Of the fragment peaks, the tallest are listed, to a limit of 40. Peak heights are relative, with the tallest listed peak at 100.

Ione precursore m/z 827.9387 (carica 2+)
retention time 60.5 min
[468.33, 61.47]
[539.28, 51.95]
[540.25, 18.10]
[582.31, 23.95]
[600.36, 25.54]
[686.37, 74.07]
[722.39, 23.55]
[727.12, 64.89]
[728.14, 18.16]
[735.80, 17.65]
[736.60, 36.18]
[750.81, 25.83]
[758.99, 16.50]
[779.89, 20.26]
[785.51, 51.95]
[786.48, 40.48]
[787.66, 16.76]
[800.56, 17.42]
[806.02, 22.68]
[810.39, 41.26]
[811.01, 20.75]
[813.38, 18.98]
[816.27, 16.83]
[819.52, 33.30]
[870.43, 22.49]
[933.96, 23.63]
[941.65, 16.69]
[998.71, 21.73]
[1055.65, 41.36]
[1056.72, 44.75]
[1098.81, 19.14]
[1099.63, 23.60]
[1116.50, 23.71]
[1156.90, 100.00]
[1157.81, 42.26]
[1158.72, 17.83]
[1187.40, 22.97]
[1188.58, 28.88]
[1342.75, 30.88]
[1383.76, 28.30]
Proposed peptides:
#1 SPQWTGGGVVFAPVPR, probability 0.99
Molecular formula: C77H115N21O20
Share of listed intensity explained: 41%
Cleavages seen: 9 of 15
Protein: Large ribosomal subunit protein uL4 (rplD, A0A1M5ZRQ2)
Organism: Butyrivibrio fibrisolvens
Annotation: 468.33 [y4], 539.28 [y5], 686.37 [y6], 785.51 [y7], 941.65 [y9], 998.71 [y10], 1055.65 [y11], 1342.75 [y13], 600.36 [b5], 870.43 [b9], 1116.50 [b11], 1383.76 [b14], 582.31 [b5-H2O], 1099.63 [b11-NH3], 540.25 [y5 13C]

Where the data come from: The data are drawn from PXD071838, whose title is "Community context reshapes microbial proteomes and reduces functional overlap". Proteins were cut into peptides with trypsin. Fragmentation technique: CID. Low-resolution MS/MS; allow 0.5 m/z on fragment masses.